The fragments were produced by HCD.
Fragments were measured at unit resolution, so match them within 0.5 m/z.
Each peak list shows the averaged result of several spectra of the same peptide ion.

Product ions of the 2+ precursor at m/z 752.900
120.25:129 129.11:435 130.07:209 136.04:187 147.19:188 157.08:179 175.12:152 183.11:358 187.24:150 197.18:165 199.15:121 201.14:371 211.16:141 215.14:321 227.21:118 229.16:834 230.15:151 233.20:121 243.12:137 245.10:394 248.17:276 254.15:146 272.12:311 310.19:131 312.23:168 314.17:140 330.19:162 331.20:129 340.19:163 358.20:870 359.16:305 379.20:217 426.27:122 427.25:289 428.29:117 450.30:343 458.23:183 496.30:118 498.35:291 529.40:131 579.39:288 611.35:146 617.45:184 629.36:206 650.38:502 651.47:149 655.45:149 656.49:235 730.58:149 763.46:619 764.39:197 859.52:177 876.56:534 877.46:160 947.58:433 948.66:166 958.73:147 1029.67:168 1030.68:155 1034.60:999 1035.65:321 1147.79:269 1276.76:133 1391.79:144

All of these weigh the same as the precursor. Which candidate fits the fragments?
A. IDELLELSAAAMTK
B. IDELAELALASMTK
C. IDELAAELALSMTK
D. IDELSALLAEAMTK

D (IDELSALLAEAMTK). How many b and y ions match? 11 for A, 10 for B, 12 for C and 16 for D.

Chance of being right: 99%
Fragment ions: y1 +K (147.19) | y2 +T (248.17) | y3 +M (379.20) | y4 +A (450.30) | y5 +E (579.39) | y6 +A (650.38) | y7 +L (763.46) | y8 +L (876.56) | y9 +A (947.58) | y10 +S (1034.60) | y11 +L (1147.79) | y12 +E (1276.76) | y13 +D (1391.79) | b2 +ID (229.16) | b3 +E (358.20) | b6 +LSA (629.36) | y1-H2O (129.11) | y8-NH3 (859.52) | b2-H2O (211.16) | b3-H2O (340.19) | b6-H2O (611.35) | a2 (201.14) | a3 (330.19) | b3 iso1 (359.16) | y6 iso1 (651.47) | y7 iso1 (764.39) | y8 iso1 (877.46) | y9 iso1 (948.66) | y10 iso1 (1035.65)